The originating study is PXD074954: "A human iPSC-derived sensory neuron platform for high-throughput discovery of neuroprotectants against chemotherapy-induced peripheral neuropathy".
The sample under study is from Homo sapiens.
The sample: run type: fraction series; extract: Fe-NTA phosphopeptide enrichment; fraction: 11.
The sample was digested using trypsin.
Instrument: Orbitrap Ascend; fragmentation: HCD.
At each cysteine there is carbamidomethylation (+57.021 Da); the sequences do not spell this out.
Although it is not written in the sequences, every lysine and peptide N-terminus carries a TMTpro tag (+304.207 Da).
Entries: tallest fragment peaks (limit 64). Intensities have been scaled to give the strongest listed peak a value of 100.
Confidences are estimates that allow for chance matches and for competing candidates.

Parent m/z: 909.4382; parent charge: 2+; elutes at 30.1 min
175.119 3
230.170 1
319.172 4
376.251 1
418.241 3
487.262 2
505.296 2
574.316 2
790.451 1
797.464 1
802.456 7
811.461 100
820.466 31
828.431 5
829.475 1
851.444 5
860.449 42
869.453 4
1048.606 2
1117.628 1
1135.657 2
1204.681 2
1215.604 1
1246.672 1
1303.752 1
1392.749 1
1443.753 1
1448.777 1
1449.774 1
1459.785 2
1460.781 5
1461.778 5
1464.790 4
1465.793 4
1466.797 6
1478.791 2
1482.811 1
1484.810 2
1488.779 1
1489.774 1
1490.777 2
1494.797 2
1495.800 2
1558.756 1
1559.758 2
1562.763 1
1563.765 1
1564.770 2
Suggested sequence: AES[Phospho]KES[Phospho]VGSR (prob. 99%)
PTMs: phosphorylation on S3 and phosphorylation on S6 | Theoretical neutral mass: 1816.8619 Da | Bond coverage: 5 of 9 | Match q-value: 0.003 | Order not shown by the fragments: S3-S6, G8-S9
Assignments: [(175.119, "y1"), (319.172, "y3"), (376.251, "b1"), (418.241, "y4"), (487.262, "y5-H3PO4"), (505.296, "b2"), (574.316, "b3-H3PO4"), (860.449, "precursor-H3PO4(2+)"), (1048.606, "y7-H3PO4"), (1135.657, "b5-H3PO4")]